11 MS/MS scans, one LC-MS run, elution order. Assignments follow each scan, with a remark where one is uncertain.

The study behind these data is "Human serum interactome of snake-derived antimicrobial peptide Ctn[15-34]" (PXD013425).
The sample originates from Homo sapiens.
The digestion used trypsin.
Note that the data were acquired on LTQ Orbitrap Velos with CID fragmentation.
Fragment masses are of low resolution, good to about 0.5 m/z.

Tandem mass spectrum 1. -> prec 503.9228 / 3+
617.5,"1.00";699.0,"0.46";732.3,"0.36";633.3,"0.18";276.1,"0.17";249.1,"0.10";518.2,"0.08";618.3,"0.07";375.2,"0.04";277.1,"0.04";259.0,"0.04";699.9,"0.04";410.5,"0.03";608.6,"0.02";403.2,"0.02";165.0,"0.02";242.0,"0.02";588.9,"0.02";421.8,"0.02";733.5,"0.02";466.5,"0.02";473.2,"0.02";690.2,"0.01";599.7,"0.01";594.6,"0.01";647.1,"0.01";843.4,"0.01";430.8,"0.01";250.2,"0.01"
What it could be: {"IYGNQDT(fo)SSQLKK": "35%", "IYGNQDTS(fo)SQLKK": "25%", "IYGNQDTSS(fo)QLKK": "25%"}
What each peak is, assuming the first:
m/z 249.1: a2
m/z 410.5: y7 2+
m/z 617.5: y11 2+
m/z 699.0: y12 2+

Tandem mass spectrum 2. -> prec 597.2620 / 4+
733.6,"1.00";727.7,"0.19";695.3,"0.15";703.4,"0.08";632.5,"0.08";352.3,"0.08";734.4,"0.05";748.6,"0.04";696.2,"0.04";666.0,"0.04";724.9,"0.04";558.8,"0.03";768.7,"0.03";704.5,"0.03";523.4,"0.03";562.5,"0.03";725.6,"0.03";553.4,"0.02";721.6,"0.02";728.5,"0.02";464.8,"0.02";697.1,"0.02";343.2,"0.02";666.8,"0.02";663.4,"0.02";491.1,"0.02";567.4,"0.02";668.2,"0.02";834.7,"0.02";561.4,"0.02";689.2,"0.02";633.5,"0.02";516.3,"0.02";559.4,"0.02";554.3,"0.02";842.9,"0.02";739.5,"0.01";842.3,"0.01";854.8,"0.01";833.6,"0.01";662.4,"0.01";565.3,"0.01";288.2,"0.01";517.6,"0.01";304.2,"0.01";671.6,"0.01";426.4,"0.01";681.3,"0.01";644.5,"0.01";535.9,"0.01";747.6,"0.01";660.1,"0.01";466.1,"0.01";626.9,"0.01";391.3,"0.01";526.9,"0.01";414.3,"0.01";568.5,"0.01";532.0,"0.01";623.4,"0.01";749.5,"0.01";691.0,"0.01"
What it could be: {"GMDSC(cam)KGDSGGAFAVQDPN(deam)DKTK": "90%"}
What each peak is:
m/z 352.3: y6 2+
m/z 523.4: y9 2+
m/z 553.4: b12-H2O 2+
m/z 558.8: y10 2+
m/z 562.5: b12 2+
m/z 632.5: y11 2+
m/z 695.3: y20 3+
m/z 703.4: y6
m/z 704.5: y6 M+1
m/z 724.9: y14 2+
m/z 727.7: y21-H2O 3+ or y21-NH3 3+
m/z 733.6: y21 3+
m/z 768.7: y15 2+

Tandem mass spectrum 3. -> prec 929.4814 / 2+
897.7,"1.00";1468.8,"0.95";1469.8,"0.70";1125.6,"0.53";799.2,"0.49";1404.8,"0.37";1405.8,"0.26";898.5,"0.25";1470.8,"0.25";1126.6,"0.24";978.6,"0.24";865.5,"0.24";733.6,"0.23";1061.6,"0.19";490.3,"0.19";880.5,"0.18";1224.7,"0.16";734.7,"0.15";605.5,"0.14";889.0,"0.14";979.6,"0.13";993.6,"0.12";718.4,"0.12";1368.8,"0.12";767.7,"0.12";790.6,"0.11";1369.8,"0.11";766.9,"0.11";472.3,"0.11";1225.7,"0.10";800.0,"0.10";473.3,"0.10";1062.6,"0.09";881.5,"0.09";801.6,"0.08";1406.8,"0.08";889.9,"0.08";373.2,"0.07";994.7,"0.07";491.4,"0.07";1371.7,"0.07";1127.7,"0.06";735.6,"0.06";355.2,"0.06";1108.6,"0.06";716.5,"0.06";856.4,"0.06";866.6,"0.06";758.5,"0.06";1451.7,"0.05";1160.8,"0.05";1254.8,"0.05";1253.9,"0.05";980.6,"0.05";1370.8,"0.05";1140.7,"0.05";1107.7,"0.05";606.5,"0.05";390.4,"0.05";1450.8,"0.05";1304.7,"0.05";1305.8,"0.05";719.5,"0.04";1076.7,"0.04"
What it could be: {"FNKPFVFLMIEQ(deam)N(deam)TK": "70%"}
What each peak is:
m/z 373.2: b3-NH3
m/z 390.4: b3
m/z 733.6: b6
m/z 799.2: y13 2+
m/z 865.5: y7
m/z 866.6: y7 M+1
m/z 880.5: b7
m/z 881.5: b7 M+1
m/z 978.6: y8
m/z 979.6: y8 M+1
m/z 993.6: b8
m/z 994.7: b8 M+1
m/z 1108.6: y9-NH3
m/z 1125.6: y9
m/z 1126.6: y9 M+1
m/z 1224.7: y10
m/z 1225.7: y10 M+1
m/z 1371.7: y11
m/z 1450.8: y12-H2O
m/z 1451.7: y12-NH3
m/z 1468.8: y12
m/z 1469.8: y12 M+1

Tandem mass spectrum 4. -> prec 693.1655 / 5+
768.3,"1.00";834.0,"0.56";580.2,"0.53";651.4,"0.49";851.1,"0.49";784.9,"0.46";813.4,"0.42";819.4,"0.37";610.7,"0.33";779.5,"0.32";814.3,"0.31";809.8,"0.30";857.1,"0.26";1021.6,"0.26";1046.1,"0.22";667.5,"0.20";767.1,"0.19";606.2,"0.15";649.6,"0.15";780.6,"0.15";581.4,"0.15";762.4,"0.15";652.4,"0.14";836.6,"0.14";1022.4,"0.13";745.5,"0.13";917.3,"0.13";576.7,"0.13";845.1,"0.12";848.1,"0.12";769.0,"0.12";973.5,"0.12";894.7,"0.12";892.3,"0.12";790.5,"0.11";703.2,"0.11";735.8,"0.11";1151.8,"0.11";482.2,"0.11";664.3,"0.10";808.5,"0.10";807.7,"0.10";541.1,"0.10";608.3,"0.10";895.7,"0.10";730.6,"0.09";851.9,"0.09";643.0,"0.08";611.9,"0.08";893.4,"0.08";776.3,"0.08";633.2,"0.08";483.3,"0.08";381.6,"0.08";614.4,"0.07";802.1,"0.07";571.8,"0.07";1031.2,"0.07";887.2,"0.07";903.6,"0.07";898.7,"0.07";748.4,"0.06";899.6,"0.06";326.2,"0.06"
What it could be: {"KPVAFSDYIHPVC(cam)LPDRETAASLLQAGYKGR picked at isotope +2": "99%"}
What each peak is:
m/z 326.2: y6 2+
m/z 580.2: y5
m/z 649.6: y18 3+
m/z 651.4: y6
m/z 652.4: y6 M+1
m/z 745.5: b7
m/z 762.4: y7-NH3 or y21-H2O 3+
m/z 768.3: y21 3+
m/z 779.5: y7
m/z 780.6: y7 M+1
m/z 802.1: y15-H2O 2+
m/z 819.4: b22 3+
m/z 857.1: b23 3+
m/z 892.3: y8
m/z 893.4: y8 M+1
m/z 894.7: b24 3+
m/z 917.3: y17 2+
m/z 973.5: y18 2+ or y26 3+
m/z 1021.6: b9
m/z 1022.4: b9 M+1
m/z 1046.1: y28 3+
m/z 1151.8: y21 2+

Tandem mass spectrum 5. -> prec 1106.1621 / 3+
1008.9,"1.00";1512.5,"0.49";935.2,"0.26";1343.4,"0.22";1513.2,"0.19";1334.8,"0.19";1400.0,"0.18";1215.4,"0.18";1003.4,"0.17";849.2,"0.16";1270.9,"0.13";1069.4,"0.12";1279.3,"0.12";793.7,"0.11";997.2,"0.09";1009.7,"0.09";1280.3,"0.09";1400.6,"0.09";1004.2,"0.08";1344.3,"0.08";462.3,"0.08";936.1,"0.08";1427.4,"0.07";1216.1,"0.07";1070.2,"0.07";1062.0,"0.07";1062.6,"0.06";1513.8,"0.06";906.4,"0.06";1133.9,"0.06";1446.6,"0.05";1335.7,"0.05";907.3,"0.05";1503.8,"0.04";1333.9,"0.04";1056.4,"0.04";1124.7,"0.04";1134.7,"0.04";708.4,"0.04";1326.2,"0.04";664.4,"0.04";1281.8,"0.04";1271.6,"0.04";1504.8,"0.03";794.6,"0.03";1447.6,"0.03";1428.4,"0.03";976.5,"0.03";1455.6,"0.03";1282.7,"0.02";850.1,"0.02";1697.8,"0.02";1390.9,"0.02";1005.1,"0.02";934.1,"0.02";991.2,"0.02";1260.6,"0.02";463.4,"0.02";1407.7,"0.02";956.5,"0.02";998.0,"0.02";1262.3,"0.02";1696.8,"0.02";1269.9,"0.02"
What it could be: {"MC(cam)PQLQQ(deam)YEMHGPEGLRVGFYESDVMGR picked at isotope +1": "40%", "MC(cam)PQLQ(deam)QYEMHGPEGLRVGFYESDVMGR picked at isotope +1": "35%", "MC(cam)PQ(deam)LQQYEMHGPEGLRVGFYESDVMGR picked at isotope +1": "10%"}
What each peak is, assuming the first:
m/z 462.3: y4
m/z 463.4: y4 M+1
m/z 664.4: y6
m/z 708.4: y12 2+
m/z 793.7: y14 2+
m/z 849.2: y15-H2O 2+
m/z 906.4: y16 2+
m/z 935.2: y17 2+
m/z 956.5: y8
m/z 1003.4: y18 2+
m/z 1008.9: y26 3+
m/z 1069.4: y19 2+ or b18-H2O 2+
m/z 1133.9: y20 2+
m/z 1215.4: y21 2+
m/z 1262.3: b21 2+
m/z 1270.9: y22-H2O 2+ or y22-NH3 2+
m/z 1279.3: y22 2+
m/z 1334.8: y23-H2O 2+
m/z 1343.4: y23 2+
m/z 1400.0: y24 2+
m/z 1512.5: y26 2+
m/z 1696.8: y15-H2O
m/z 1697.8: y15-H2O M+1

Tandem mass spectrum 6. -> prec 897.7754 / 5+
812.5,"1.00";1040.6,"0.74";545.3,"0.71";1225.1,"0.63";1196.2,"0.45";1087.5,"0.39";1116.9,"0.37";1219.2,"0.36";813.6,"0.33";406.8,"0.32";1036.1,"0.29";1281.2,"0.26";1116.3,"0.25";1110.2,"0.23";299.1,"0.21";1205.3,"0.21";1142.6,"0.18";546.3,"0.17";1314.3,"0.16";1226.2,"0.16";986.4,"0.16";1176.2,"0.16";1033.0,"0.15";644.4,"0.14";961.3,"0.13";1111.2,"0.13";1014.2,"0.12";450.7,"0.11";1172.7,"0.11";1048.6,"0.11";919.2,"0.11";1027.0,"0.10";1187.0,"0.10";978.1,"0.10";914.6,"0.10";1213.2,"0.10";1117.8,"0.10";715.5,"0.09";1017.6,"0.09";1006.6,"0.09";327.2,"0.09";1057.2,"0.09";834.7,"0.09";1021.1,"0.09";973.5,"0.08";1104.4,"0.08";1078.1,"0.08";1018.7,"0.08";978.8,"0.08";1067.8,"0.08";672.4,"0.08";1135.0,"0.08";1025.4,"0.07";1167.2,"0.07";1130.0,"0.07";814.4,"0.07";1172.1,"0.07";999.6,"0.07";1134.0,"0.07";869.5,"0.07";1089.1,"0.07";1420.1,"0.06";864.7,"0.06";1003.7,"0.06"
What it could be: {"YYSYYC(cam)DEHFETPSGSYWDHIHC(cam)TQDGWSPAVPC(cam)LR picked at isotope +1": "75%", "YYSYYC(cam)DEHFETPSGSYWDHIHC(cam)TQ(deam)DGWSPAVPC(cam)LR": "5%"}
What each peak is, assuming the first:
m/z 299.1: a2
m/z 327.2: b2
m/z 406.8: y7 2+
m/z 450.7: b6 2+ or y8 2+
m/z 545.3: y4
m/z 546.3: y4 M+1
m/z 644.4: y5
m/z 715.5: y6
m/z 812.5: y7
m/z 813.6: y7 M+1
m/z 1017.6: y17 2+
m/z 1067.8: y9-H2O
m/z 1134.0: b27 3+
m/z 1142.6: y10
m/z 1225.1: b29 3+
m/z 1281.2: b31 3+ or b9
m/z 1420.1: b22 2+

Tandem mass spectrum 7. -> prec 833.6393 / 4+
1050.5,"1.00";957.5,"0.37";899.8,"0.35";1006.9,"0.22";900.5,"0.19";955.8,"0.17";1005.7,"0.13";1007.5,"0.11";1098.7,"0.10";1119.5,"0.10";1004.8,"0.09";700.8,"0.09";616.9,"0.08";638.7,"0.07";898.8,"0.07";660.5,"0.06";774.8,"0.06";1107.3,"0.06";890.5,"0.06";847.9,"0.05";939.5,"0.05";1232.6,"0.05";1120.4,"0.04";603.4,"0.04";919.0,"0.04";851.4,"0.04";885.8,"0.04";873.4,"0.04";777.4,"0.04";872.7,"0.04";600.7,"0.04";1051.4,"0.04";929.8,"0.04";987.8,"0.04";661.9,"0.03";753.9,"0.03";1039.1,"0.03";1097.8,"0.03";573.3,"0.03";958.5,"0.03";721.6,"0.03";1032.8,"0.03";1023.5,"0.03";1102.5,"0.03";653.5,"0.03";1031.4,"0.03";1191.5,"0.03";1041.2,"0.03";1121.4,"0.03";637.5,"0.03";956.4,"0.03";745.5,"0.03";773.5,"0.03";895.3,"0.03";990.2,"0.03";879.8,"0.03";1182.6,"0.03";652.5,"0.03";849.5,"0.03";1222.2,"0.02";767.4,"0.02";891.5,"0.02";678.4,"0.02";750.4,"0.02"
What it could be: {"SLDFNTLVDNISVDPETGDLWVGC(cam)HPN(deam)GMK": "40%"}
What each peak is:
m/z 678.4: b6
m/z 700.8: y19 3+
m/z 890.5: b8
m/z 891.5: b8 M+1
m/z 899.8: y16 2+
m/z 957.5: y17 2+
m/z 1005.7: b9
m/z 1006.9: y18 2+
m/z 1050.5: y19 2+
m/z 1119.5: b10
m/z 1120.4: b10 M+1
m/z 1232.6: b11

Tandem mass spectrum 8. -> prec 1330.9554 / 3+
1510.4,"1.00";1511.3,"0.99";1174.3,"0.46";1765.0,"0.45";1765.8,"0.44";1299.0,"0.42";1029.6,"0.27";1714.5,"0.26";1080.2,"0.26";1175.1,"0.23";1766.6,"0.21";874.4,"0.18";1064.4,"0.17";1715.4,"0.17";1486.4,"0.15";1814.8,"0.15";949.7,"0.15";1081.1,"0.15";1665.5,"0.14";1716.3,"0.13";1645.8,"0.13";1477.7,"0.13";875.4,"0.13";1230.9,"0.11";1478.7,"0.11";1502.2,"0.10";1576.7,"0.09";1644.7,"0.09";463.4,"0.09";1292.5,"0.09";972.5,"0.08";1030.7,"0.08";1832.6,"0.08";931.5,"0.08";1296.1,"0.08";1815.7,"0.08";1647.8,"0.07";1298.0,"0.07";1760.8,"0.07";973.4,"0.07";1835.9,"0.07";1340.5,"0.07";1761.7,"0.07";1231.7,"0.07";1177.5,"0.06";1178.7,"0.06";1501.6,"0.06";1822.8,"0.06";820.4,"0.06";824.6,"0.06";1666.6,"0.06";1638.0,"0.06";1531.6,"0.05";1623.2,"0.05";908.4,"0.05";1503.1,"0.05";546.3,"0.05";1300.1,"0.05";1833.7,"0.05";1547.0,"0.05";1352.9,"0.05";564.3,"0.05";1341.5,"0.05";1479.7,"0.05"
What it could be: {"HLIVTPSGC(triox)GEQNM(ox)IGMTPTVIAVHYLDETEQWEK": "65%"}
What each peak is:
m/z 463.4: b4
m/z 546.3: b5-H2O
m/z 564.3: b5
m/z 820.4: y6
m/z 824.6: y13 2+
m/z 931.5: y7-H2O
m/z 949.7: y7
m/z 1029.6: y17 2+
m/z 1064.4: y8
m/z 1080.2: y18 2+
m/z 1174.3: y20 2+
m/z 1177.5: y9
m/z 1230.9: y21 2+
m/z 1340.5: y10
m/z 1341.5: y10 M+1
m/z 1477.7: y11
m/z 1478.7: y11 M+1
m/z 1531.6: b14
m/z 1576.7: y12
m/z 1644.7: b15
m/z 1647.8: y13
m/z 1714.5: y30 2+
m/z 1760.8: y14
m/z 1761.7: y14 M+1
m/z 1765.0: y31 2+
m/z 1814.8: y32 2+ or b17-H2O
m/z 1832.6: b17
m/z 1833.7: b17 M+1

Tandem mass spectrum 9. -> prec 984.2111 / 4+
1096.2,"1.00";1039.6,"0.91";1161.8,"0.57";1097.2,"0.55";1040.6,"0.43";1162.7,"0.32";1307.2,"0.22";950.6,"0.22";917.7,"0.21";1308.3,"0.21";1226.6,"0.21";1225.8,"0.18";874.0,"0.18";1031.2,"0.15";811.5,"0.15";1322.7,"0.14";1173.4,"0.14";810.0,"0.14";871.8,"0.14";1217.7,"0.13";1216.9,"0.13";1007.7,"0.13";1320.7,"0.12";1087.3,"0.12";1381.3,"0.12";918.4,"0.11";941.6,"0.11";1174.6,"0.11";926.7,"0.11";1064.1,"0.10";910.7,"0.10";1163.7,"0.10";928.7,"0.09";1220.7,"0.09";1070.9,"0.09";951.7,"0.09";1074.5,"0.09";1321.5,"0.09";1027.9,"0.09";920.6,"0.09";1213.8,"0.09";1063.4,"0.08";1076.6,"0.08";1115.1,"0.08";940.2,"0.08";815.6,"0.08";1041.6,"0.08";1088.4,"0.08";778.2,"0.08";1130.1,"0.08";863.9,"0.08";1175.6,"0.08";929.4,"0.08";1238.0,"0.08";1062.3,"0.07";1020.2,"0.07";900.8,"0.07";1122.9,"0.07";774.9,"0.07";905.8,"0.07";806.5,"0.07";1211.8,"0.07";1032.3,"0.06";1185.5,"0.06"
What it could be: {"VKDMENLEDVFYQMIDESQSLSLC(cam)GM(ox)VWEHRK picked at isotope +1": "90%"}
What each peak is:
m/z 774.9: y19 3+
m/z 806.5: b13 2+
m/z 810.0: y13 2+
m/z 871.8: b14 2+ or y21 3+
m/z 874.0: y14 2+
m/z 917.7: y15 2+
m/z 928.7: b15 2+
m/z 1039.6: y17 2+
m/z 1074.5: b9
m/z 1096.2: y18 2+
m/z 1161.8: y19 2+
m/z 1225.8: y20 2+
m/z 1307.2: y21 2+
m/z 1320.7: b11
m/z 1321.5: b11 M+1

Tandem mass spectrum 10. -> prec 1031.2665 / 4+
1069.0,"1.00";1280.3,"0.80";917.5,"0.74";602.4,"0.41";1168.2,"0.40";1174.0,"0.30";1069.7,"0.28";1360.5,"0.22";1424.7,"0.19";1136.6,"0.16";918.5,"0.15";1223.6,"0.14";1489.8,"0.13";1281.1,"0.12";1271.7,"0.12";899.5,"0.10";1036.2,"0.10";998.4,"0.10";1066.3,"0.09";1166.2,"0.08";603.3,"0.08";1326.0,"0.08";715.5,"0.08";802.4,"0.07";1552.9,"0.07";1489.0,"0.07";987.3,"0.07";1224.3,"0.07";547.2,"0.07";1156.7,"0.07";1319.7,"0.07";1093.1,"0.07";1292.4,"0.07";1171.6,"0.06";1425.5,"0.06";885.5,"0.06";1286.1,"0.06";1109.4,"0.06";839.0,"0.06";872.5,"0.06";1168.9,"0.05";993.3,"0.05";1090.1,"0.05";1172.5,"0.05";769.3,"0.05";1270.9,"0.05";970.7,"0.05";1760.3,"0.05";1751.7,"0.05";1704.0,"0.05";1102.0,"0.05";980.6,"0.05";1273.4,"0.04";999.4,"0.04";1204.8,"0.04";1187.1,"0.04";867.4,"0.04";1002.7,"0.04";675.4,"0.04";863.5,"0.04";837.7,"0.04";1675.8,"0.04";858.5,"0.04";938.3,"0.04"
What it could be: {"NNNEKDMALTAFVLISLQEAKDIC(cam)EEQVN(deam)SLPGSITK picked at isotope +1": "80%", "N(deam)NNEKDMALTAFVLISLQEAKDIC(cam)EEQVNSLPGSITK picked at isotope +1": "5%"}
What each peak is, assuming the first:
m/z 602.4: y6
m/z 603.3: y6 M+1
m/z 675.4: b12 2+
m/z 802.4: y8
m/z 899.5: y9-H2O or b8-H2O
m/z 917.5: y9 or b8
m/z 938.3: b17 2+
m/z 1036.2: b27 3+
m/z 1066.3: b19 2+
m/z 1069.0: b28 3+ or y29 3+
m/z 1102.0: b20 2+
m/z 1136.6: y31 3+ or b30 3+
m/z 1166.2: b21 2+
m/z 1168.2: b31-H2O 3+
m/z 1174.0: b31 3+
m/z 1223.6: b22 2+
m/z 1280.3: b23 2+
m/z 1281.1: y23 2+
m/z 1326.0: b36 3+
m/z 1360.5: b24 2+
m/z 1424.7: b25 2+
m/z 1675.8: y15

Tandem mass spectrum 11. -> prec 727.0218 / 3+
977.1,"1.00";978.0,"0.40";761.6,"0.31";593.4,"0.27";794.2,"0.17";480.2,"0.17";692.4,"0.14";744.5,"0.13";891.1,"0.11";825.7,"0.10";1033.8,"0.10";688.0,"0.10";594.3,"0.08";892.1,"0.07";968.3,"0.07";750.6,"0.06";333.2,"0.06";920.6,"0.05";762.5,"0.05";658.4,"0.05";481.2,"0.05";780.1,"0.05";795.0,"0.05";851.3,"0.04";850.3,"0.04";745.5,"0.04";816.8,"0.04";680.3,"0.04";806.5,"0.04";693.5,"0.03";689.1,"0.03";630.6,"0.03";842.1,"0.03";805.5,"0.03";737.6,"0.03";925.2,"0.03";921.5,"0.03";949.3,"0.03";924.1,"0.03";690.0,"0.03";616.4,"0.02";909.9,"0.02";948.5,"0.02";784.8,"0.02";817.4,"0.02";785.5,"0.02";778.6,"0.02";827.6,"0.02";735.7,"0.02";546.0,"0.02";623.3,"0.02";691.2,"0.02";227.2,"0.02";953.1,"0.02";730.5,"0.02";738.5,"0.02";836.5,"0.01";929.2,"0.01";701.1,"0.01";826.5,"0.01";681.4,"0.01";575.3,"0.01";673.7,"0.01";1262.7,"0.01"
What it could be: {"ILGDMQPGDYFDLVLFGTR, carrying a sodium ion in place of a proton (+21.982 Da) at an undetermined site": "90%"}
What each peak is:
m/z 227.2: b2
m/z 333.2: y3
m/z 480.2: y4
m/z 481.2: y4 M+1
m/z 593.4: y5
m/z 594.3: y5 M+1
m/z 658.4: b6
m/z 688.0: b12 2+
m/z 692.4: y6
m/z 693.5: y6 M+1
m/z 744.5: b13 2+
m/z 761.6: y13 2+
m/z 794.2: b14 2+
m/z 805.5: y7
m/z 825.7: y14 2+
m/z 891.1: y15 2+
m/z 920.6: y8
m/z 921.5: y8 M+1
m/z 924.1: b16 2+
m/z 948.5: y16 2+
m/z 977.1: y17 2+
m/z 1033.8: y18 2+